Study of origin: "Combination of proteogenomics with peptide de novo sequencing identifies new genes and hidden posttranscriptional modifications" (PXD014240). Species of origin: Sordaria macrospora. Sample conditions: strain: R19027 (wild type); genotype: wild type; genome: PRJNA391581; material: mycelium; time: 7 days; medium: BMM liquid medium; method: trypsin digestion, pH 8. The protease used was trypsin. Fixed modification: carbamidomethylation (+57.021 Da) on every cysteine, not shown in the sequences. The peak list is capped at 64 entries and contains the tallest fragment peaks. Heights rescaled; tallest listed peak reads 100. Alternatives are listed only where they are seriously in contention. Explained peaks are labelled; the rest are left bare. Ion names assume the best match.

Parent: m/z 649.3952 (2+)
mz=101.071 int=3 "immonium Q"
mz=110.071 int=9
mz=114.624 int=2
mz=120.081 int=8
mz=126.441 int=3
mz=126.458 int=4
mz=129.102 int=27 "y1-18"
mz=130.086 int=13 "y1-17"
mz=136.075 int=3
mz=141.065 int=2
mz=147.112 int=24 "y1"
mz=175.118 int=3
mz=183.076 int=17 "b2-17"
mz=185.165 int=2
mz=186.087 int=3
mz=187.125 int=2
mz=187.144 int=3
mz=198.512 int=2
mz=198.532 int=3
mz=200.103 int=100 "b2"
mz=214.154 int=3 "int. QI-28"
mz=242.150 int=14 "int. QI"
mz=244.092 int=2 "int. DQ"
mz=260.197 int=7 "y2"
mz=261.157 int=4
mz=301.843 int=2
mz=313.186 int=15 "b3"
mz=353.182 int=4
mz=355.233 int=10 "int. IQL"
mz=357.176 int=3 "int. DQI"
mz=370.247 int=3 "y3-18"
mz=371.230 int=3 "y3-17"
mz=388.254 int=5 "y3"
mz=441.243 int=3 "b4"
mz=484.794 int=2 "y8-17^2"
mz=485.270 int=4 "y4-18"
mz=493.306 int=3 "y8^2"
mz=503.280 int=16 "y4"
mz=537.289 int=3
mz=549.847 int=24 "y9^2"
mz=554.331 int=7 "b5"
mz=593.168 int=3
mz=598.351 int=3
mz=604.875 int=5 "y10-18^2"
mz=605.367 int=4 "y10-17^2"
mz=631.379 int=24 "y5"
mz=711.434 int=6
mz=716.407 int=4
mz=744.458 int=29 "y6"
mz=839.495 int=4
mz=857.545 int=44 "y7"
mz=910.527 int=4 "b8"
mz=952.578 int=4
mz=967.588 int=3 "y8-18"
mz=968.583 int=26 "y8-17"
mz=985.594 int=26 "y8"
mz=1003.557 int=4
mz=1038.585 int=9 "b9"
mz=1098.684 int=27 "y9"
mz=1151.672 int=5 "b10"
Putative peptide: AQIQLLKDQIK
Match probability: 0.99
Modifications: none
Matched intensity: 85%
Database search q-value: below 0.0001
Protein match: SNF2 protein (SMACR_05323, A0A8S8ZZ32)
Residues: 140-150
Protein's organism: Sordaria macrospora
Precursor neutral mass: 1296.776 Da
Order not shown by the fragments: A1-Q2